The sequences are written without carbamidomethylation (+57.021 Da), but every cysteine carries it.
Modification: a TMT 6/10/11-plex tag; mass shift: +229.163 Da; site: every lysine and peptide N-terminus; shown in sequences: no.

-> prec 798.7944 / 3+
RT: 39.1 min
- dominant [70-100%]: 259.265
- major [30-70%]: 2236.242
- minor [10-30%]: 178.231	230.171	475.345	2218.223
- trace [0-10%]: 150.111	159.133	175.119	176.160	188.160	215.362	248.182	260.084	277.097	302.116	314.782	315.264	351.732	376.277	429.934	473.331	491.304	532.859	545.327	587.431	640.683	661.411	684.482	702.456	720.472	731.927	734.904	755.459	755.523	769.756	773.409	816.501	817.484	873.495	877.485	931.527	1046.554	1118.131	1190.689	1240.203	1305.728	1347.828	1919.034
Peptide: KDN[Deamidated]NDIKSEADVK via the M+1 peak
Match confidence: 55%
Alternative assignments: KDNN[Deamidated]DIKSEADVK via the M+1 peak (prob. 35%)
Precursor neutral mass: 2393.361 Da (M+1 peak)
Fragment matches (top candidate):
- 230.171: whole tag
- 475.345: y2
- 931.527: b4
- 1919.034: b11
- 1347.828: y8
- 376.277: y1
- 702.456: b2
- 877.485: y6
- 1046.554: b5
- 817.484: b3
- 661.411: y4
- 351.732: b2^2
- 587.431: b1
- 731.927: y9^2

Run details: Sample origin: Bacillus subtilis PY79. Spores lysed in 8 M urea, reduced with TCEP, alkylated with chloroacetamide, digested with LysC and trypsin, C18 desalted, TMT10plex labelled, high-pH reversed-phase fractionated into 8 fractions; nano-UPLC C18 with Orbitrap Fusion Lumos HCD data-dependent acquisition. Sample conditions: strain: PY79; material: mature spores; extract: high pH reversed-phase peptide fraction; fraction: 3. Proteins were subjected to digestion with trypsin.